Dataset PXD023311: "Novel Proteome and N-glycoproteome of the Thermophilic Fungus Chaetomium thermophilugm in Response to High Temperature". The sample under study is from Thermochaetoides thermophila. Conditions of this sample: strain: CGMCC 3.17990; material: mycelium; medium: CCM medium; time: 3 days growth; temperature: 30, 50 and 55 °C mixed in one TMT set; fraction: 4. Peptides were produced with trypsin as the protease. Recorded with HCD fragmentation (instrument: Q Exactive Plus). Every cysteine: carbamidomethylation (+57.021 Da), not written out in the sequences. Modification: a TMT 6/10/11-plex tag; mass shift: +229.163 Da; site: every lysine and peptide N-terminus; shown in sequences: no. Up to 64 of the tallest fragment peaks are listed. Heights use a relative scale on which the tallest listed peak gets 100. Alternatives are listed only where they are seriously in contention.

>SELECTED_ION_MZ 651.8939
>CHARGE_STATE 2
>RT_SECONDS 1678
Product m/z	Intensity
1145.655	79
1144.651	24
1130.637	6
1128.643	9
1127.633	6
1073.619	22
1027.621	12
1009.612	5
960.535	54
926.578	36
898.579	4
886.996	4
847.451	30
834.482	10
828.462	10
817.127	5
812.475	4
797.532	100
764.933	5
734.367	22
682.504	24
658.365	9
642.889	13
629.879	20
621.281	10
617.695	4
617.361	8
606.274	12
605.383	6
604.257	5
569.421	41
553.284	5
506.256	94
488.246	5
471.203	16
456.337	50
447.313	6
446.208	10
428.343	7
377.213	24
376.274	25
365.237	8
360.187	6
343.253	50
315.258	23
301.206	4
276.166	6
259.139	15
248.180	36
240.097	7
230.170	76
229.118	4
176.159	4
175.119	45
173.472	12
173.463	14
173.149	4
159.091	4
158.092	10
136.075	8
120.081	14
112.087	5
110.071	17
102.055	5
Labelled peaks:
* 175.12 = y1+ +R
* 276.17 = y2+ +T
* 377.21 = y3+ +T
* 506.26 = y4+ +E
* 621.28 = y5+ +D
* 734.37 = y6+ +L
* 847.45 = y7+ +I
* 960.54 = y8+ +L
* 343.25 = b1+ +L
* 456.34 = b2+ +L
* 569.42 = b3+ +I
* 682.50 = b4+ +L
* 797.53 = b5+ +D
* 926.58 = b6+ +E
* 1027.62 = b7+ +T
* 158.09 = y1-NH3+
* 259.14 = y2-NH3+
* 360.19 = y3-NH3+
* 488.25 = y4-H2O+
* 604.26 = y5-NH3+
* 1009.61 = b7-H2O+
* 315.26 = a1+
* 428.34 = a2+
* 898.58 = a6+
* 642.89 = parent-H2O++
* 229.12 = internal LD
* 102.06 = immonium E
* 112.09 = immonium R-NH3
* 230.17 = intact tag
Sequence: LLILDETTR, probability 0.99
Mods: only the fixed ones
Molecular formula: C55[13C]4H104N13[15N]O18
Monoisotopic mass: 1301.7758 Da
Precursor mass error: -1.9 ppm
Cleavages seen: 8 of 8
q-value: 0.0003
From protein: 2,5-diamino-6-ribosylamino-4(3H)-pyrimidinone 5'-phosphate reductase (CTHT_0033310, G0S5K8)
Location: 421-429
Organism: Chaetomium thermophilum
Observed mass: 1301.773 Da
Stretches of unproven order: none